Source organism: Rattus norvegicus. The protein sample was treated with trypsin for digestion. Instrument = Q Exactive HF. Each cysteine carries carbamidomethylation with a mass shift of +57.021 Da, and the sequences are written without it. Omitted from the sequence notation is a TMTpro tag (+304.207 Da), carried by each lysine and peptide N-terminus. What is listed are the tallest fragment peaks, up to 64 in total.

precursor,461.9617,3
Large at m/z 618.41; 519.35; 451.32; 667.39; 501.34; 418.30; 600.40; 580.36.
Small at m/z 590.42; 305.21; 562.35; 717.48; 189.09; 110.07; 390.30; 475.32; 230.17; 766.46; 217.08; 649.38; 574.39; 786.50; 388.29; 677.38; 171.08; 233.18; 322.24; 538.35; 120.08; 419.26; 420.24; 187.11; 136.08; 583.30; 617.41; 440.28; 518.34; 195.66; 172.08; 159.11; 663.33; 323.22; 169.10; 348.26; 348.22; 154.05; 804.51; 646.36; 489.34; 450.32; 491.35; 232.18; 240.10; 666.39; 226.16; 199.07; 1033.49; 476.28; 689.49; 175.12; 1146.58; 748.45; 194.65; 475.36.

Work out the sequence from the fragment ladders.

The precursor, m/z 461.9617 with charge state 3+, has neutral mass 1382.863 Da.

y-ion ladder, read starting at the C-terminus, from H2O plus a proton (19.018):
y1 451.32: +432.30 = K(+304.21)
y2 580.36: +129.04 = E
y3 667.39: +87.03 = S
y4 766.46: +99.07 = V
Taking the last y ion from MH+ leaves 617.41 = residues left unassigned

b series, N-terminal residue first, counted from a proton (1.007):
b1 418.30: +417.29 = L/I with the terminal +304.21
b2 519.35: +101.05 = T
b3 618.41: +99.06 = V
b4 717.48: +99.07 = V
b5 804.51: +87.03 = S
Delta mass, final b ion to full peptide (MH+ minus water): 561.35 = possibly E + K(+304.21) (order not shown)

Matched to ITVVSEK, 1382.863 Da calc. These steps cannot tell L from I.

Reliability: high, 99%
Fragment matches: 159.11 is int. VS-CO, 169.10 is int. VS-H2O, 187.11 is int. VS, 189.09 is int. SE-CO, 199.07 is int. SE-H2O, 217.08 is int. SE, 226.16 is y1^2, 305.21 is whole tag, 390.30 is a1, 418.30 is b1, 451.32 is y1, 491.35 is a2, 501.34 is b2-H2O, 519.35 is b2, 562.35 is y2-H2O, 580.36 is y2, 590.42 is a3, 600.40 is b3-H2O, 618.41 is b3, 649.38 is y3-H2O, 667.39 is y3, 689.49 is a4, 717.48 is b4, 748.45 is y4-H2O, 766.46 is y4, 786.50 is b5-H2O, 804.51 is b5